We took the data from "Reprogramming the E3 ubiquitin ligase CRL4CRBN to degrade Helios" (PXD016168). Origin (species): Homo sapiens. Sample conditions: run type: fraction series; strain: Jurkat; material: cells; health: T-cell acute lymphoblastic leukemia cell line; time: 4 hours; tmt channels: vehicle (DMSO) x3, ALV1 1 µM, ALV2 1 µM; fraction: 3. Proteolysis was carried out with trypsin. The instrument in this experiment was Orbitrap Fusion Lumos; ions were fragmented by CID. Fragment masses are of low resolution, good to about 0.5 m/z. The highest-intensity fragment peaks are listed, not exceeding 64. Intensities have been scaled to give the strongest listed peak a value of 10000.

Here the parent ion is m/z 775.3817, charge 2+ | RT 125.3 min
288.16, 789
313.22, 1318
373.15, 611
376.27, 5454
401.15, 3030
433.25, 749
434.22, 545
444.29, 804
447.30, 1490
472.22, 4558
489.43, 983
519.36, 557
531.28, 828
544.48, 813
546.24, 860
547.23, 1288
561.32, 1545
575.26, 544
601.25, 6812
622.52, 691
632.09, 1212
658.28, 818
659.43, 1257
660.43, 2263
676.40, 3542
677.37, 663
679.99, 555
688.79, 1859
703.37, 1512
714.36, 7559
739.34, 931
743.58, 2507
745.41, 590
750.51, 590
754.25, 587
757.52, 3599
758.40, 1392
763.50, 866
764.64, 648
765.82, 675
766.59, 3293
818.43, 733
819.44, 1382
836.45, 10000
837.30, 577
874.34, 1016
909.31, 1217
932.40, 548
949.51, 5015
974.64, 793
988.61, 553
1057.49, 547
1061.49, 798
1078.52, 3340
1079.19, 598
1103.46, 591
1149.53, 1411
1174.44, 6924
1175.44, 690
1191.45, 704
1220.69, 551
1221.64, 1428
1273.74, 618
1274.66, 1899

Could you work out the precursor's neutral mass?
The value is 1548.749 Da, the product of (m/z − 1.00728) and 2.

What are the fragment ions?
y1 +K[TMT6plex] (376.27), y2 +A (447.30), y3 +N (561.32), y4 +D (676.40), y5 +C[Carbamidomethyl] (836.45), y6 +I (949.51), y7 +E (1078.52), y8 +A (1149.53), y8^2 (575.26), y9^2 +L (632.09), y10^2 +N (688.79), b2 +[Acetyl]-MN (288.16), b3 +L (401.15), b4 +A (472.22), b5 +E (601.25), b6 +I (714.36), b7 +C[Carbamidomethyl] (874.34), b9 +DN (1103.46), b10 +A (1174.44), y4-18 (658.28), y4-17 (659.43), y5-18 (818.43), y5-17 (819.44), y6-17 (932.40), y7-17 (1061.49), a3 (373.15), a4 (444.29), p-18^2 (766.59), y4 M+1 (677.37), y5 M+1 (837.30), b10 M+1 (1175.44)

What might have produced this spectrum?
1. [Acetyl]-MNLAEIC[Carbamidomethyl]DNAK[TMT6plex], 0.99

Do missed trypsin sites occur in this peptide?
Missed sites: 0.